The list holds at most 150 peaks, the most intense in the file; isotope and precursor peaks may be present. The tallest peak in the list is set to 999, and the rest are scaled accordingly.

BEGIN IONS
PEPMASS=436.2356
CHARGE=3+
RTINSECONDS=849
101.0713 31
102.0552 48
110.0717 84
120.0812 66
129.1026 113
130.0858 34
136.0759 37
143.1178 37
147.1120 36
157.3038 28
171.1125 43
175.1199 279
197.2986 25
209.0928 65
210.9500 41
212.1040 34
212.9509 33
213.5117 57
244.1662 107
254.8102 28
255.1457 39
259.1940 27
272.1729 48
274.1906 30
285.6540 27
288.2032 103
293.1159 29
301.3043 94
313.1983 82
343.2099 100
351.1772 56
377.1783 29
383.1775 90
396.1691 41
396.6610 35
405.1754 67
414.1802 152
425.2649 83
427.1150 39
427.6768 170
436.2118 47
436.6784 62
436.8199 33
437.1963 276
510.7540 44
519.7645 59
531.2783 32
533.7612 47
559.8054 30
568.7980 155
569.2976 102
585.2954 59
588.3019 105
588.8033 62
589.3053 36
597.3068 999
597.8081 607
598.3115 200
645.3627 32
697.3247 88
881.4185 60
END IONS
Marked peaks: 175.1199 [y1+ +R] | 272.1729 [y2+ +P] | 343.2099 [y3+ +A] | 697.3247 [y7+] | 881.4185 [y9+ +PS] | 568.7980 [y11++ +VR] | 597.3068 [y12++ +G] | 171.1125 [b2+ +LG] | 255.1457 [y2-NH3+] | 510.7540 [y10-NH3++] | 588.3019 [y12-H2O++] | 143.1178 [a2+] | 313.1983 [int(GVR)] | 102.0552 [imm E] | 569.2976 [y11++ iso1] | 588.8033 [y12-H2O++ iso1] | 589.3053 [y12-H2O++ iso2] | 597.8081 [y12++ iso1] | 598.3115 [y12++ iso2]
Rank 1: LGVRPSQ(-nh3)GGEAPR
How sure: 70%
Other contenders: n/a
Observed mass: 1305.685 Da

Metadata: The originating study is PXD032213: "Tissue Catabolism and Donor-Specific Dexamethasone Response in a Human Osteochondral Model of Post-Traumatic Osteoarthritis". The biological material was derived from Homo sapiens. The sample: material: articular cartilage; clinical group: normal (Collins grade 0-1); treatment: no treatment; time: 21 days culture; medium: low-glucose phenol red-free DMEM. Protein digestion was performed with trypsin. MS/MS on Q Exactive HF-X, fragmentation by HCD.